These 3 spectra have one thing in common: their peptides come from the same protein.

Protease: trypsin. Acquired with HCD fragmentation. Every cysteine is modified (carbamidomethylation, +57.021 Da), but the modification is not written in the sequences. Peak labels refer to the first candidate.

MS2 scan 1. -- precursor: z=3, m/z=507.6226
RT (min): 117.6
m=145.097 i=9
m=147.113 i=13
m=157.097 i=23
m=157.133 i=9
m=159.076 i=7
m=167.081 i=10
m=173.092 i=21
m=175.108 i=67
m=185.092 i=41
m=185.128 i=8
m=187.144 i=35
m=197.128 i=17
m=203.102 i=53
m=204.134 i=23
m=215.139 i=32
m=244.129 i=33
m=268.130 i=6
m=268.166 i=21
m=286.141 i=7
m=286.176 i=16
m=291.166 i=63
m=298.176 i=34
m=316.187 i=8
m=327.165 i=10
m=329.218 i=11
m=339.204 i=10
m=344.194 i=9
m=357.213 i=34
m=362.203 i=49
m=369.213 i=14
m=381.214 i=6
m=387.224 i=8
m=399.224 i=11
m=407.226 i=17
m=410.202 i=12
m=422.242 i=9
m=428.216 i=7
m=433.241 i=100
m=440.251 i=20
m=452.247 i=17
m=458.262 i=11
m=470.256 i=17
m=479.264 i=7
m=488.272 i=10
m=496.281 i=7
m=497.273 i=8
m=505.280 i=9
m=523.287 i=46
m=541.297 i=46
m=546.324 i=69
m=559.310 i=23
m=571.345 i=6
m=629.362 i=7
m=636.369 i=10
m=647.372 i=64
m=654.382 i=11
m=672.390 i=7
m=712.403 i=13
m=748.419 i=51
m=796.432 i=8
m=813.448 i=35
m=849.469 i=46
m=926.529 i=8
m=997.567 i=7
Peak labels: 147.113 (y1 +K), 204.134 (y2 +G), 291.166 (y3 +S), 362.203 (y4 +A), 433.241 (y5 +A), 546.324 (y6 +L), 647.372 (y7 +T), 748.419 (y8 +T), 849.469 (y9 +T), 203.102 (b2 +TT), 316.187 (b3 +L), 488.272 (b5 +TA), 559.310 (b6 +A), 672.390 (b7 +I), 344.194 (y4-H2O), 173.092 (y4-NH3++), 629.362 (y7-H2O), 185.092 (b2-H2O), 298.176 (b3-H2O), 399.224 (b4-H2O), 470.256 (b5-H2O), 541.297 (b6-H2O), 654.382 (b7-H2O), 175.108 (a2), 157.133 (int. AI-CO), 159.076 (int. AS), 185.128 (int. AI), 187.144 (int. TL-CO), 197.128 (int. TL-H2O), 215.139 (int. TL), 244.129 (int. TAA), 268.166 (int. LTA-H2O), 286.176 (int. LTA), 357.213 (int. LTAA), 387.224 (int. TLTA)
Best hit: TTLTAAITTTLAASGK (confidence 0.99)

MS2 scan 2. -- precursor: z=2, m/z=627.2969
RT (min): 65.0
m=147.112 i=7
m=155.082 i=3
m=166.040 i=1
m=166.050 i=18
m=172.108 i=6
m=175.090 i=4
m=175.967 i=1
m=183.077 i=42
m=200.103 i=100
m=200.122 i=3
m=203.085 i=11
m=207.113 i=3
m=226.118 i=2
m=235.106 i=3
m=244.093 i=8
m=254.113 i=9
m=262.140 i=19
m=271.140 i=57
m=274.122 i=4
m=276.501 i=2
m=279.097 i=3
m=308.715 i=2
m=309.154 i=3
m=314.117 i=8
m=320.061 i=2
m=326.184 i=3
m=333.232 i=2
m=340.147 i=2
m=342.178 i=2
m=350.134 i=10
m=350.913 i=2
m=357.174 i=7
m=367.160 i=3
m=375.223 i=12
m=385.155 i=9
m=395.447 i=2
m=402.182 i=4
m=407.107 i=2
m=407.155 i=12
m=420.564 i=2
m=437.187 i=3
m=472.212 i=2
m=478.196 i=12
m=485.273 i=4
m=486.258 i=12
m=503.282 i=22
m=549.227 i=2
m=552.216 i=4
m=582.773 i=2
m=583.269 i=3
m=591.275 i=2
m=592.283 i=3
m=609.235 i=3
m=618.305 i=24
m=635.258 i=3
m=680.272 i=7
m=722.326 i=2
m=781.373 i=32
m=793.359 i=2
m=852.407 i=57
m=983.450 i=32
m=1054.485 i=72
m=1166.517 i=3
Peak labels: 147.112 (y1 +K), 262.140 (y2 +D), 375.223 (y3 +I), 503.282 (y4 +Q), 618.305 (y5 +D), 781.373 (y6 +Y), 852.407 (y7 +A), 983.450 (y8 +M), 1054.485 (y9 +A), 200.103 (b2 +AQ), 271.140 (b3 +A), 402.182 (b4 +M), 485.273 (y4-H2O), 486.258 (y4-NH3), 582.773 (y10-H2O++), 183.077 (b2-NH3), 254.113 (b3-NH3), 385.155 (b4-NH3), 172.108 (a2), 175.090 (int. AM-CO), 203.085 (int. AM), 207.113 (int. AY-CO), 235.106 (int. AY), 244.093 (int. DQ), 274.122 (int. AMA), 279.097 (int. YD), 350.134 (int. AYD), 357.174 (int. DQI), 407.155 (int. YDQ), 437.187 (int. AMAY), 478.196 (int. AYDQ), 583.269 (y10-H2O++ iso1)
Best hit: AQAMAYDQIDK (confidence 0.99)

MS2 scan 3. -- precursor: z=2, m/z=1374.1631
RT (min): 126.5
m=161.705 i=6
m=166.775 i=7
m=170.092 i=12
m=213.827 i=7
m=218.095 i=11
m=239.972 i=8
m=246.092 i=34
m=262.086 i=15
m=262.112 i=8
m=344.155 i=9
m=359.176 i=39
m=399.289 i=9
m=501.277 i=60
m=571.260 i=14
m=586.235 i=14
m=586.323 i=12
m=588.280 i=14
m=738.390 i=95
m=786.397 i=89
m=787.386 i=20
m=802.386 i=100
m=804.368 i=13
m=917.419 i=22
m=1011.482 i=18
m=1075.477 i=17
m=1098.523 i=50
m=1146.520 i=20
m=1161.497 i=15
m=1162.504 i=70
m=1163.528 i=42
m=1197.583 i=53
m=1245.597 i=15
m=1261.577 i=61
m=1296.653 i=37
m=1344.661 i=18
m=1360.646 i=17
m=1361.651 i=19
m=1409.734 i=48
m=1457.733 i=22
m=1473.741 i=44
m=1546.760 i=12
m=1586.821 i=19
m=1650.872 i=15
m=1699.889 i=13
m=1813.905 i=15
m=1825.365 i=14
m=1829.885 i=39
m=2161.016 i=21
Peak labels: 501.277 (y4), 802.386 (y7 +GPM(ox)), 917.419 (y8 +D), 1075.477 (y10 +SA), 1162.504 (y11 +S), 1261.577 (y12 +V), 1360.646 (y13 +V), 1473.741 (y14 +L), 1586.821 (y15 +I), 1829.885 (y18 +DGA), 246.092 (b2 +NM), 359.176 (b3 +I), 588.280 (b6 +TGA), 787.386 (b8 +AQ), 1161.497 (b12), 738.390 (y7-CH4SO), 1011.482 (y10-CH4SO), 1197.583 (y12-CH4SO), 1296.653 (y13-CH4SO), 1409.734 (y14-CH4SO), 1650.872 (y17-CH4SO), 571.260 (b6-NH3), 1813.905 (b19-NH3), 218.095 (a2), 1361.651 (y13 iso1)
Best hit: NMITGAAQMDGAILVVSSADGPM(ox)PQTR (confidence 0.99)

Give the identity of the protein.
Elongation factor Tu (tuf, Q6MJ00, Bdellovibrio bacteriovorus).

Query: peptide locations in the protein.
TTLTAAITTTLAASGK (26-41), AQAMAYDQIDK (42-52), NMITGAAQMDGAILVVSSADGPMPQTR (91-117).

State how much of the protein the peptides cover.
54 of the 396 residues, or 14%.